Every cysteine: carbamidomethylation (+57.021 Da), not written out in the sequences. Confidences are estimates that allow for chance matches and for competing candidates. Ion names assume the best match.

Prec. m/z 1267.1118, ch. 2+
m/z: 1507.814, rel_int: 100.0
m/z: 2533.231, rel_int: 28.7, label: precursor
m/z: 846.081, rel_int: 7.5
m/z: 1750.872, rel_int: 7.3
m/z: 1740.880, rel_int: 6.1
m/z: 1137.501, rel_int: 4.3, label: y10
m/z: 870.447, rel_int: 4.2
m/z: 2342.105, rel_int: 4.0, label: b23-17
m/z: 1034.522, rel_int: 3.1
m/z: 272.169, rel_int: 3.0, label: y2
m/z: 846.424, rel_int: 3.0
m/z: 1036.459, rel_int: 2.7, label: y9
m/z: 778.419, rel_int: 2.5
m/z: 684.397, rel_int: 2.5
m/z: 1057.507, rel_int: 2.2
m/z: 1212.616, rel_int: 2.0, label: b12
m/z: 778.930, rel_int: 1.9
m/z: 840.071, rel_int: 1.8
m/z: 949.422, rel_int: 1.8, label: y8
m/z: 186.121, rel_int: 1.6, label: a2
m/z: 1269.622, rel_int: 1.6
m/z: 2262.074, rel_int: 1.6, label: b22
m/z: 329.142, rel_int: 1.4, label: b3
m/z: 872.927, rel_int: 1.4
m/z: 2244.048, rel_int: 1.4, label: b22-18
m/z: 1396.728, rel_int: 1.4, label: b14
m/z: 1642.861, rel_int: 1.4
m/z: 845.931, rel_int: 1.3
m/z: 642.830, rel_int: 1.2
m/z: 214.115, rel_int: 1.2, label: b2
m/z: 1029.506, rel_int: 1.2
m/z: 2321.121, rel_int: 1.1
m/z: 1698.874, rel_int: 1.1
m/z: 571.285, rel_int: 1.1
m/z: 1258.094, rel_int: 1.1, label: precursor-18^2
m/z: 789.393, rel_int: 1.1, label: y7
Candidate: NVDLTDGDVVIAAITSCTNTSNPR, probability 90%
Mods: only the fixed ones; Calculated monoisotopic mass: 2532.2126 Da; Precursor mass error: -1.4 ppm; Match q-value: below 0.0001

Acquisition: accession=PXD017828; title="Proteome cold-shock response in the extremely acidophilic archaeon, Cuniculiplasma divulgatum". Material from Cuniculiplasma divulgatum was analysed. Protease for the digest: trypsin.